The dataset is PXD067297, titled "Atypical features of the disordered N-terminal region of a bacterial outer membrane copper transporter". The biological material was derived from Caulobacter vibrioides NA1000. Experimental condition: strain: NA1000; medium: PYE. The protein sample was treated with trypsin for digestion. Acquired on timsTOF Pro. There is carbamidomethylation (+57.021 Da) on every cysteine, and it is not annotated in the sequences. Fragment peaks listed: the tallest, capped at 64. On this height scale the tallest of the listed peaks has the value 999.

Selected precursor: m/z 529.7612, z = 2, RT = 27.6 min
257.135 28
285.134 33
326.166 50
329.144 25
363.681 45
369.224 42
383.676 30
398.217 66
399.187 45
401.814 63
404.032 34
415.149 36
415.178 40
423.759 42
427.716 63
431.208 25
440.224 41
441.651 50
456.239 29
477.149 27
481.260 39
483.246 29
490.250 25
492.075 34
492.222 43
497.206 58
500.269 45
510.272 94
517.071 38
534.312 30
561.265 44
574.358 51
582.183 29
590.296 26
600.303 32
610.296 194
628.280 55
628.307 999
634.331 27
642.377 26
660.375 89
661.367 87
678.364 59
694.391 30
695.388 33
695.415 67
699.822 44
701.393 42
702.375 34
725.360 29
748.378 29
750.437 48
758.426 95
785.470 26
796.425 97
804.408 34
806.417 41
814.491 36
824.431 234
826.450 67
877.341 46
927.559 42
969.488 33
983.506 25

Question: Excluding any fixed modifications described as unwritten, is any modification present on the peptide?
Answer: None.

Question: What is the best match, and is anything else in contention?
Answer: HFLTEPVES
Conf.: confident
Other possibilities: none

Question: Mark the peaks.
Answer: b2 = 285.134, b3 = 398.217, y4 = 431.208, b4-H2O = 481.260, b5-H2O = 610.296, b5 = 628.307, b6 = 725.360, b7-H2O = 806.417, b7 = 824.431

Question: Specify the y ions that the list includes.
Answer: y4.

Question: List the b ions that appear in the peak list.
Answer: b2, b3, b5, b6 and b7.